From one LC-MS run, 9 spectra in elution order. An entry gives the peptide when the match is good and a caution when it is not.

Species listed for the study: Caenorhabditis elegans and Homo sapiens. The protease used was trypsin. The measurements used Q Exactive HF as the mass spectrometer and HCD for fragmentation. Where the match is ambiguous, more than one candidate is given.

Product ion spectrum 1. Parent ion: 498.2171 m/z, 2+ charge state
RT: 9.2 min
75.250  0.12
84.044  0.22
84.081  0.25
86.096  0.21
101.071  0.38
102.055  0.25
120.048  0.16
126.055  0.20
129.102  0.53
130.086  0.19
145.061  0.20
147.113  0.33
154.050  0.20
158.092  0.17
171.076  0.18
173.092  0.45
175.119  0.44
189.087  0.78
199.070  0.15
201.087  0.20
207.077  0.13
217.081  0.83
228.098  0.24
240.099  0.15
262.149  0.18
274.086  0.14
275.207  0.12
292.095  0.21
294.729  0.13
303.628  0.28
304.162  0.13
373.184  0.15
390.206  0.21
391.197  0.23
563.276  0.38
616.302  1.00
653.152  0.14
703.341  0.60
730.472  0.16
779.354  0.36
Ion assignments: 84.044 E-H2O immonium | 101.071 Q immonium | 102.055 E immonium | 145.061 b2+ | 158.092 y1-NH3+ | 175.119 y1+ | 228.098 b3-CH4SO+ | 262.149 y2+ | 274.086 b3-H2O+ | 292.095 b3+ | 373.184 y3-NH3+ | 390.206 y3+ | 616.302 y5+ | 703.341 y6+
Potential peptides: {"SGM[Oxidation]SPEQSR isolated at M+1": "99%"}
Matched intensity: 38% | Source protein: Serine/arginine repetitive matrix protein 2 (SRRM2, Q9UQ35)

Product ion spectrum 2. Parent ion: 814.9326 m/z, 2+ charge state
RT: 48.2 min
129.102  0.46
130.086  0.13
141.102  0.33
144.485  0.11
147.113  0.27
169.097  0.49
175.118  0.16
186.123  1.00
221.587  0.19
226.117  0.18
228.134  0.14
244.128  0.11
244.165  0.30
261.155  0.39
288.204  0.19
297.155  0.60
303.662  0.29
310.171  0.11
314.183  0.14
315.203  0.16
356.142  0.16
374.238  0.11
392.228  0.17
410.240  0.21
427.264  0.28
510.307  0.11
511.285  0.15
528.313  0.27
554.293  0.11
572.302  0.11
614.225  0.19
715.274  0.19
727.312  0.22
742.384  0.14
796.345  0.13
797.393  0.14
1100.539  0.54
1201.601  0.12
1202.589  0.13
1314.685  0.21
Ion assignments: 129.102 y1-H2O+ | 130.086 y1-NH3+ | 147.113 y1+ | 169.097 b2-NH3+ | 186.123 b2+ | 226.117 b3-NH3+ | 228.134 int(GGL) | 244.128 y3-NH3+ | 261.155 y3+ | 374.238 y4+ | 511.285 y6-NH3+ | 528.313 y6+
Potential peptides: {"KGGLGGKM[Oxidation]NSGPPGLGGK isolated at M+1": "85%", "none of these": "15%"}
Matched intensity: 39% | Source protein: Ribosome biogenesis regulatory protein homolog (RRS1, Q15050)

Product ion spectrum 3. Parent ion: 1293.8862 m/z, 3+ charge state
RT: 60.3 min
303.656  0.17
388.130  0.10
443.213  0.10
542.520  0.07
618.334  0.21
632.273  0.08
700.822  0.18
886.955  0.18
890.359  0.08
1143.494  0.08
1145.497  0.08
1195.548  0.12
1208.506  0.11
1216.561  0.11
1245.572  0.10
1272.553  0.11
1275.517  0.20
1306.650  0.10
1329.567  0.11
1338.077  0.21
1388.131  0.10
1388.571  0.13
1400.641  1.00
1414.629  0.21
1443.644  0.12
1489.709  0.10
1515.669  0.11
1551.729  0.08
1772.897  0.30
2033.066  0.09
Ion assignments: 443.213 b4+ | 618.334 y4+ | 700.822 y11++ | 1145.497 y18++ | 1216.561 y9+ | 1329.567 y22-NH3++ | 1338.077 y22++ | 1400.641 y11+ | 1515.669 y12+
Potential peptides: {"ALEEEEM[Oxidation]EQVGQAEHLEEEHDPSPEEQDREWK isolated at M+1": "55%", "none of these": "45%"}

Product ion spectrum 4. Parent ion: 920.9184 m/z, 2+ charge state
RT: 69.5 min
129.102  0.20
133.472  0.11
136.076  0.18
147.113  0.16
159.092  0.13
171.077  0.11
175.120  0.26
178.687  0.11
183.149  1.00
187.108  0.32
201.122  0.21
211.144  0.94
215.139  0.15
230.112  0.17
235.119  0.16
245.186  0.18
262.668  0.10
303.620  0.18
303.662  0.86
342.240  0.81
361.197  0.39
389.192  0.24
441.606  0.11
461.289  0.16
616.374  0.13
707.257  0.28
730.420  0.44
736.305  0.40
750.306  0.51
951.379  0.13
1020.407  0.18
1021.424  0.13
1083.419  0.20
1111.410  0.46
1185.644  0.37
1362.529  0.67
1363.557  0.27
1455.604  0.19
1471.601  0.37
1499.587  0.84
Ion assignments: -
Potential peptides: unknown

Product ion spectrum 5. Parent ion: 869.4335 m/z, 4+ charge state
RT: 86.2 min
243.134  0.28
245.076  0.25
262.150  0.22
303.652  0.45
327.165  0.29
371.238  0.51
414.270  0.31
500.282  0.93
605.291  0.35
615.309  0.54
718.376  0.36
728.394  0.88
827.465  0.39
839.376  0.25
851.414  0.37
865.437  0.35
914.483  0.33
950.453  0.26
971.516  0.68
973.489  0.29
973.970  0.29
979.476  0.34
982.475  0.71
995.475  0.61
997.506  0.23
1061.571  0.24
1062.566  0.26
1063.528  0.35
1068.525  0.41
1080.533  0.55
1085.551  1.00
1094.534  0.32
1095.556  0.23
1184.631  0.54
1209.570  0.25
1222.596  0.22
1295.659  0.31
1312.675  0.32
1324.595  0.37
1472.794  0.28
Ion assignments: 243.134 b2+ | 245.076 int(DE) | 327.165 int(PTQ) | 371.238 y3+ | 500.282 y4+ | 615.309 y5+ | 728.394 y6+ | 827.465 y7+ | 914.483 y8+ | 950.453 b8+ | 971.516 y9+ | 973.489 b17-H2O++ | 973.970 b17-NH3++ | 982.475 b17++ | 1063.528 b9+ | 1068.525 y10-NH3+ | 1085.551 y10+ | 1184.631 y11+ | 1295.659 b11-H2O+ | 1312.675 y12+
Potential peptides: {"IEIHEQEAILHNFSSTNPTQVNGSVIDEPVR isolated at M+1": "65%", "IEIHEQEAILHNFSSTNPTQ[Deamidated]VNGSVIDEPVR": "10%", "IEIHEQEAILHN[Deamidated]FSSTNPTQVNGSVIDEPVR": "5%", "none of these": "20%"}
Source protein: Proliferation marker protein Ki-67 (MKI67, P46013)

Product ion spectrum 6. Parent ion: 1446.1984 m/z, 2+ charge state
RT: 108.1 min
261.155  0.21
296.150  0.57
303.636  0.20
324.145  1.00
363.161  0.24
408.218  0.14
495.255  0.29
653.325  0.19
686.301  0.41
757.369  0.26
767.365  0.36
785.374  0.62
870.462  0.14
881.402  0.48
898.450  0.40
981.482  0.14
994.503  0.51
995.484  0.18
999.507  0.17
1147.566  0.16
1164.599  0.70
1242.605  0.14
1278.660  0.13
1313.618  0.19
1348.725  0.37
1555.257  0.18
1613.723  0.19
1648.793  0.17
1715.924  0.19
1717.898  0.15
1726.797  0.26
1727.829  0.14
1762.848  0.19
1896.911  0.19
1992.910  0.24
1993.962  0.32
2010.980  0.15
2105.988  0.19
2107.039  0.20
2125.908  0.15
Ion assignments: 261.155 y2+ | 296.150 a2+ | 324.145 b2+ | 408.218 y3+ | 495.255 y4+ | 653.325 y6+ | 686.301 b5+ | 767.365 y7+ | 785.374 b6+ | 870.462 a7+ | 881.402 y8+ | 898.450 b7+ | 981.482 b8-H2O+ | 994.503 y9+ | 999.507 b8+ | 1147.566 y11-NH3+ | 1164.599 y11+ | 1242.605 b10+ | 1313.618 b11+ | 1348.725 y13+ | 1613.723 b14+ | 1726.797 b15+ | 1762.848 y17+ | 1896.911 b17+ | 2107.039 b19-NH3+
Potential peptides: {"HWTNFVITENANDAIGILNNSASFNK isolated at M+1": "85%", "none of these": "15%"}
Matched intensity: 74% | Source protein: NF-kappa-B-repressing factor (NKRF, O15226)

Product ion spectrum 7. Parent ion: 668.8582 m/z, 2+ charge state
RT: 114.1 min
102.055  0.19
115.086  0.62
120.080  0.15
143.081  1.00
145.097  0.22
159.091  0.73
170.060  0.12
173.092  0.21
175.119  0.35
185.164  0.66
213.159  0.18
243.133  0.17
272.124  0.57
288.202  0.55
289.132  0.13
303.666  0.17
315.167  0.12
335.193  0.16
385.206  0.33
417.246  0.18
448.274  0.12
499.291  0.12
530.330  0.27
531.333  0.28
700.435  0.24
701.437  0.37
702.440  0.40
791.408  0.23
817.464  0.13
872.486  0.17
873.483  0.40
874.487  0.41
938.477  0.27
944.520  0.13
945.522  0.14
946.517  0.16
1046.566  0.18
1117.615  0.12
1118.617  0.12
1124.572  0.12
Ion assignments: 120.080 F immonium | 159.091 W immonium | 185.164 a2+ | 213.159 b2+ | 335.193 y3+ | 448.274 y4+ | 791.408 y7+ | 938.477 y8+ | 1124.572 y9+
Potential peptides: {"LVWFDLDLSTK": "80%", "none of these": "20%"}

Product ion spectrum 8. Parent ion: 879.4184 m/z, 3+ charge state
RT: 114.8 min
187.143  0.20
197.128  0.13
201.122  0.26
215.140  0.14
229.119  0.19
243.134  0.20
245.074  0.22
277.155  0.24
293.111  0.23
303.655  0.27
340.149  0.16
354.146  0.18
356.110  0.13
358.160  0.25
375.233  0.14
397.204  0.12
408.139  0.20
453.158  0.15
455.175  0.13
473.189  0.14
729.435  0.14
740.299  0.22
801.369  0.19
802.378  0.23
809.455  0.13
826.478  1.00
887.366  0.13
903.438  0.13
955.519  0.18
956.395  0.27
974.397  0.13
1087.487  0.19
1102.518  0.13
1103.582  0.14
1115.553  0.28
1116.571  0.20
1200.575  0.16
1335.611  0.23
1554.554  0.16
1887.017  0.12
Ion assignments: 375.233 y3+ | 729.435 y7+ | 740.299 b7+ | 809.455 y8-NH3+ | 826.478 y8+ | 887.366 b8+ | 955.519 y9+ | 956.395 b9-H2O+ | 974.397 b9+ | 1087.487 b10+ | 1115.553 y10+ | 1200.575 b11+ | 1335.611 y12+
Potential peptides: {"HGGED[Dehydrated]YVFSLLTGYC[Carbamidomethyl]EPPTGVSLR": "35%", "HGGE[Dehydrated]DYVFSLLTGYC[Carbamidomethyl]EPPTGVSLR": "5%", "none of these": "60%"}

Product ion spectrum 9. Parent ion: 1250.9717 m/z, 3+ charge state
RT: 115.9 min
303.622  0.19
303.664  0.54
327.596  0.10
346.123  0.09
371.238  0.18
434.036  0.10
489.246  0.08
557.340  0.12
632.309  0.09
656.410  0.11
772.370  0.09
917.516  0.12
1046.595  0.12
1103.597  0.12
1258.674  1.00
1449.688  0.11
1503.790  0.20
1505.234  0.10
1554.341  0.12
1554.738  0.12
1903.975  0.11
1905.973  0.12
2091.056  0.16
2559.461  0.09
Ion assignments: 346.123 int(SEE) | 371.238 y3+ | 557.340 y5+ | 656.410 y6+ | 1046.595 y9+ | 1258.674 y11+ | 1503.790 y28++ | 1903.975 y18+ | 2091.056 b20+
Potential peptides: {"VLSEEGQPLAVQISAHWSSATEAVPDVYQVSVPVR isolated at M+2": "45%", "VLSEEGQ[Deamidated]PLAVQISAHWSSATEAVPDVYQVSVPVR isolated at M+1": "15%", "none of these": "40%"}